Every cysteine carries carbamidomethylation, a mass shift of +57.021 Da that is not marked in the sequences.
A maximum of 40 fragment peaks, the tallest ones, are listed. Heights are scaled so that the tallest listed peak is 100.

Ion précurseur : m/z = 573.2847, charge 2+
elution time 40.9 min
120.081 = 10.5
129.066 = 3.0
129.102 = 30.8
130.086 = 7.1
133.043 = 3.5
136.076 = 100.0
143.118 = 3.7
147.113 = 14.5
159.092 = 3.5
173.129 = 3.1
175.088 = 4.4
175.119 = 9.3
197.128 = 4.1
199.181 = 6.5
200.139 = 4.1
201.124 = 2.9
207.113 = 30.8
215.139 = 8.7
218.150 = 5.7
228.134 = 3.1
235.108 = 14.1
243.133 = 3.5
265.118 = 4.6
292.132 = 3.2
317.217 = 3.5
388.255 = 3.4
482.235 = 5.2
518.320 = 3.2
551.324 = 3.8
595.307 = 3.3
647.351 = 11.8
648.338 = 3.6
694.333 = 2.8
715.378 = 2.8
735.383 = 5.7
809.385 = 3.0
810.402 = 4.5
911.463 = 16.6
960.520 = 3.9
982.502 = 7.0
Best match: YAGTW(ox)YAVAK (confidence 75%)
Observed mass: 1144.555 Da
Assignments:
120.081 = 10.5 = ?
129.066 = 3.0 = int AG
129.102 = 30.8 = y1-H2O
130.086 = 7.1 = y1-NH3
133.043 = 3.5 = ?
136.076 = 100.0 = imm(Y)
143.118 = 3.7 = ?
147.113 = 14.5 = y1
159.092 = 3.5 = imm(W)
173.129 = 3.1 = ?
175.088 = 4.4 = ?
175.119 = 9.3 = ?
197.128 = 4.1 = ?
199.181 = 6.5 = ?
200.139 = 4.1 = y2-H2O
201.124 = 2.9 = y2-NH3
207.113 = 30.8 = a2
215.139 = 8.7 = ?
218.150 = 5.7 = y2
228.134 = 3.1 = ?
235.108 = 14.1 = b2
243.133 = 3.5 = ?
265.118 = 4.6 = ?
292.132 = 3.2 = b3
317.217 = 3.5 = y3
388.255 = 3.4 = y4
482.235 = 5.2 = ?
518.320 = 3.2 = ?
551.324 = 3.8 = y5
595.307 = 3.3 = ?
647.351 = 11.8 = ?
648.338 = 3.6 = ?
694.333 = 2.8 = ?
715.378 = 2.8 = ?
735.383 = 5.7 = ?
809.385 = 3.0 = ?
810.402 = 4.5 = ?
911.463 = 16.6 = y8
960.520 = 3.9 = ?
982.502 = 7.0 = y9

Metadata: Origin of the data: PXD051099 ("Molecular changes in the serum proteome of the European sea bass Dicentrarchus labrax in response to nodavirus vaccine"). Taxon: Dicentrarchus labrax. The proteins underwent trypsin digestion. Run on Orbitrap Exploris 480.